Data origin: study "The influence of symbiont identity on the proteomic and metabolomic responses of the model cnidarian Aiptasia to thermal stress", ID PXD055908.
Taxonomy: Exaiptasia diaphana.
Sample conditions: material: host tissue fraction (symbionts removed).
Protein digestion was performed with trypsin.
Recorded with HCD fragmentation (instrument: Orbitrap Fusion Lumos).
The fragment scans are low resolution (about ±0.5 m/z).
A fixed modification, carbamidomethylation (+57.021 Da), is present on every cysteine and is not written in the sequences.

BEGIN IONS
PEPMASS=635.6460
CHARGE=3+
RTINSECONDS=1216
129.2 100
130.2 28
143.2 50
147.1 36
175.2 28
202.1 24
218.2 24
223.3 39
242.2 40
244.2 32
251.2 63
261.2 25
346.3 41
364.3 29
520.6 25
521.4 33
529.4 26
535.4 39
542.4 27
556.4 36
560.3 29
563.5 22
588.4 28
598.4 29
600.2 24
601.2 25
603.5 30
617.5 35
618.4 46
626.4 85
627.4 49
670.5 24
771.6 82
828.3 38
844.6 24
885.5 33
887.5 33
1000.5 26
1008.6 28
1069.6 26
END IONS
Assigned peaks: y1-H2O 129.2; y1 147.1; y2 218.2; a2 223.3; b2 251.2; b3-H2O 346.3; b3 364.3; y9++ 535.4; b14+++ 563.5; y5 598.4; y11-H2O++ 670.5; y13++ 771.6; y14++ 828.3; b14++ 844.6; y9 1069.6
Proposed peptides:
1. HLIPSCQDLKDHQDAK (90%)
Modifications: only the fixed ones
Calculated mass: 1903.9210 Da
Error: -2.6 ppm
Intensity explained: 42%
Bonds covered: 6 of 15
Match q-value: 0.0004